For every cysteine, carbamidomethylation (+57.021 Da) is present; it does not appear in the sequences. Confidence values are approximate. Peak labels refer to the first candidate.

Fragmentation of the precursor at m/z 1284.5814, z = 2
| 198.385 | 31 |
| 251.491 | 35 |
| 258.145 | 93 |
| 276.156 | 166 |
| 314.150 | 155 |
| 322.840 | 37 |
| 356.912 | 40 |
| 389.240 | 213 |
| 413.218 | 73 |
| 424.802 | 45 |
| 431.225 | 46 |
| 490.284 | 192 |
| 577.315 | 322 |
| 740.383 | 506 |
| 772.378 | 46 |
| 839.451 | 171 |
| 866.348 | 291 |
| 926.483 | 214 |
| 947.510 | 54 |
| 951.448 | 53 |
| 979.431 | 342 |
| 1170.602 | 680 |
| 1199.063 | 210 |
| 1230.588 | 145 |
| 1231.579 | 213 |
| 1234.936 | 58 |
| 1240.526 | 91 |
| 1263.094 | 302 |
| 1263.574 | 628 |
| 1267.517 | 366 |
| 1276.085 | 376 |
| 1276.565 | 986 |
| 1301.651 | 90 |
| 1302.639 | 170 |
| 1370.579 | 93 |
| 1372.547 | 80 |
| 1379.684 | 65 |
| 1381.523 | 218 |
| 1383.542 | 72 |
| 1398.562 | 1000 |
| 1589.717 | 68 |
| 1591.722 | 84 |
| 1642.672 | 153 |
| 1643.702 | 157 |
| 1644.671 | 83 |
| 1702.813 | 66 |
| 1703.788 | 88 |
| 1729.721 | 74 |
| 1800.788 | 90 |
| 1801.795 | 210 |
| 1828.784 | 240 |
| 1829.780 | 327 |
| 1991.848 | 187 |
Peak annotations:
276.156: y2+
389.240: y3+
490.284: y4+
577.315: y5+
740.383: y6+
839.451: y7+
926.483: y8+
1170.602: y10+
1301.651: y11+
1589.717: y13+
1702.813: y14+
866.348: b6+
979.431: b7+
1267.517: b9+
1398.562: b10+
1642.672: b12+
1729.721: b13+
1828.784: b14+
1991.848: b15+
258.145: y2-H2O+
1381.523: b10-NH3+
1800.788: a14+
1276.085: p-NH3++
1829.780: b14+ iso1
Plausible peptides:
  (carb)-EVYRCDICQMPFSVYSTLEK, 99%
Modifications: carbamylation on the N-terminus
Elemental formula: C111H170N28O36S3
Calculated monoisotopic mass: 2567.1495 Da
Error: -0.5 ppm
Matched intensity: 60%
Cleavages seen: 11 of 19
Protein: B-cell lymphoma/leukemia 11B (BCL11B, Q9C0K0)
Location: 852-871
Species: Homo sapiens
Neutral mass: 2567.148 Da
Residues the ladder does not order: E1-D6, C8-Q9, P11-F12, E19-K20

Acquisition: Taxonomy: Homo sapiens. Digestion protease: trypsin. Precursors were fragmented using HCD.